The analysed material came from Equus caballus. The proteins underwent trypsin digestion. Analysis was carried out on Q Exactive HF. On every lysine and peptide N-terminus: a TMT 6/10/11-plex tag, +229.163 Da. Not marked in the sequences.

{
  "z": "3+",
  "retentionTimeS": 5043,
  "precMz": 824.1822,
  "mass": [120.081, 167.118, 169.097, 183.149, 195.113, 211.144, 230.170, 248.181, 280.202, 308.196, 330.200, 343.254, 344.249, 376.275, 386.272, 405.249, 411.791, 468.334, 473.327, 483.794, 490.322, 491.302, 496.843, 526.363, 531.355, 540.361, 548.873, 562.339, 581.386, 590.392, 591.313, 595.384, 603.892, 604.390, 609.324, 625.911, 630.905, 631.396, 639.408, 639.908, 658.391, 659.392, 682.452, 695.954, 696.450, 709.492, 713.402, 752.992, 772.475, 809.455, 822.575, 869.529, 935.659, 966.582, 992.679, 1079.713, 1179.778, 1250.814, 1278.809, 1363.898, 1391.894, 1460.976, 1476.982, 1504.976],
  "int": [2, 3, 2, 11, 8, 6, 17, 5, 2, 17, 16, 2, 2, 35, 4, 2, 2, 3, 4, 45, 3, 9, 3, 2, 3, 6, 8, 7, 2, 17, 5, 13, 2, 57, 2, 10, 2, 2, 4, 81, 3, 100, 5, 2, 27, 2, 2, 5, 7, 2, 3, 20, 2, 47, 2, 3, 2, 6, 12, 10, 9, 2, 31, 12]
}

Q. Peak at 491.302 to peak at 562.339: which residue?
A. The residue matching the gap of 71.037 is alanine (A), residue mass 71.037.

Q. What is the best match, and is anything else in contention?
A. RPLILLGSQALLPPIPADK [secure, 99%]

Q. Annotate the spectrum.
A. {"y(1)": 376.275, "y(2)": 491.302, "y(3)": 562.339, "y(4)": 659.392, "y(4)^2": 330.200, "y(5)": 772.475, "y(6)": 869.529, "y(7)": 966.582, "y(7)^2": 483.794, "b(1)": 386.272, "b(4)": 709.492, "b(5)": 822.575, "b(5)^2": 411.791, "b(6)": 935.659, "b(6)^2": 468.334, "b(7)": 992.679, "b(7)^2": 496.843, "b(8)": 1079.713, "b(8)^2": 540.361, "b(9)^2": 604.390, "b(10)": 1278.809, "b(10)^2": 639.908, "b(11)": 1391.894, "b(11)^2": 696.450, "b(12)": 1504.976, "b(12)^2": 752.992, "b(8)-H2O^2": 531.355, "b(9)-H2O^2": 595.384, "b(10)-H2O^2": 630.905, "b(10)-NH3^2": 631.396, "a(10)": 1250.814, "a(11)": 1363.898, "a(12)": 1476.982, "internal PP-CO": 167.118, "internal PA": 169.097, "internal PL-CO": 183.149, "internal PP": 195.113, "internal PL": 211.144, "internal LPP": 308.196, "internal PPIP": 405.249, "internal PPIPAD": 591.313, "intact tag": 230.170}

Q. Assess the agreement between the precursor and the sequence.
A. Expected m/z 824.1890; deviation -8.3 ppm.